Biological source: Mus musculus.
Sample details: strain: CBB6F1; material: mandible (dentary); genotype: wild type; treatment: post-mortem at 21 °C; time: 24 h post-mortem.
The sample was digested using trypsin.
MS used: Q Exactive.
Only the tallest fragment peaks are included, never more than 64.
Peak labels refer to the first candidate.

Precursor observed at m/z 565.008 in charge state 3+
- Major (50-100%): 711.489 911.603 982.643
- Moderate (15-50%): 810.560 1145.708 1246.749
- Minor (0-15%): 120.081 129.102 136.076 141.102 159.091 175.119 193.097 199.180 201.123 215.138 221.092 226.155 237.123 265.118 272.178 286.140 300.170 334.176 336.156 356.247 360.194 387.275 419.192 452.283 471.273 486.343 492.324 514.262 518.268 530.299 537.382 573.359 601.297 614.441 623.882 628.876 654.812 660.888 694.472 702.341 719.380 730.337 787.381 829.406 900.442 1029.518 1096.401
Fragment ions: 175.12 [y1 +R] | 387.28 [y3 +LV] | 486.34 [y4 +V] | 614.44 [y5 +K] | 711.49 [y6 +P] | 356.25 [y6^2+] | 810.56 [y7 +V] | 911.60 [y8 +T] | 982.64 [y9 +A] | 1145.71 [y10 +Y] | 573.36 [y10^2+] | 1246.75 [y11 +T] | 623.88 [y11^2+] | 221.09 [b2 +YG] | 334.18 [b3 +L] | 694.47 [y6-17] | 530.30 [b5-18] | 193.10 [a2] | 201.12 [int TV] | 215.14 [int LT] | 226.16 [int PK] | 237.12 [int TY-28] | 265.12 [int TY] | 336.16 [int TYA] | 136.08 [imm(Y)]
Peptide call: YGLLTYATVPKVLVR
Confidence: confident
PTMs: none
Elemental formula: C81H133N19O20
Monoisotopic mass: 1691.9974 Da
Backbone bonds with an ion: 12 of 14
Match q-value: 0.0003